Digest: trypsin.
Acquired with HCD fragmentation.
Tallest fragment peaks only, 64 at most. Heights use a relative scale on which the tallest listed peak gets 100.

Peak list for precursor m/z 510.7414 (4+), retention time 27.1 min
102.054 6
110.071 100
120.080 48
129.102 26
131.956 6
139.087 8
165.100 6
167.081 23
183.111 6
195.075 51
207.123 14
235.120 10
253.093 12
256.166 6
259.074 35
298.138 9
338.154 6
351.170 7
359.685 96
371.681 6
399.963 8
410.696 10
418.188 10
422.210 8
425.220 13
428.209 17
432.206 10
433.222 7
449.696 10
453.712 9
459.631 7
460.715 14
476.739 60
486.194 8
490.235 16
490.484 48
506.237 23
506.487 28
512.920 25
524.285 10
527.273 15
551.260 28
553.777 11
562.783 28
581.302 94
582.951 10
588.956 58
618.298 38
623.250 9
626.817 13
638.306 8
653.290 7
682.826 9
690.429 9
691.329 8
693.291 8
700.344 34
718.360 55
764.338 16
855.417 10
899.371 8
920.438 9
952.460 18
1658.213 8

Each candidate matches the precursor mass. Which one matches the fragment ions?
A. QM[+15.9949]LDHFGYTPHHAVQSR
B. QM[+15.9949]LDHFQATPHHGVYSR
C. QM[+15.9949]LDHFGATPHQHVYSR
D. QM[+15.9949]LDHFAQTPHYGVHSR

B. b and y ions that find a matching peak: 5 for A, 17 for B, 9 for C and 12 for D.

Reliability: 99%
Annotation: {"y3": 425.22, "y4": 524.29, "y5": 581.30, "y6": 718.36, "y6(2+)": 359.69, "y7": 855.42, "y7(2+)": 428.21, "y8": 952.46, "y8(2+)": 476.74, "y9(2+)": 527.27, "y10(2+)": 562.78, "y11(2+)": 626.82, "y12(2+)": 700.34, "y13(3+)": 512.92, "y14(3+)": 551.26, "y15(3+)": 588.96, "b13(3+)": 506.24, "y6-NH3(2+)": 351.17, "y10-H2O(2+)": 553.78, "y11-NH3(2+)": 618.30, "y12-H2O(2+)": 691.33, "b2-NH3": 259.07, "b4-H2O": 486.19, "b5-H2O": 623.25, "b7-NH3": 899.37, "b7-H2O(2+)": 449.70, "b11-NH3(2+)": 653.29, "parent-NH3(4+)": 506.49, "int. PH-CO": 207.12, "int. PH": 235.12, "int. DH": 253.09, "H immonium": 110.07, "F immonium": 120.08}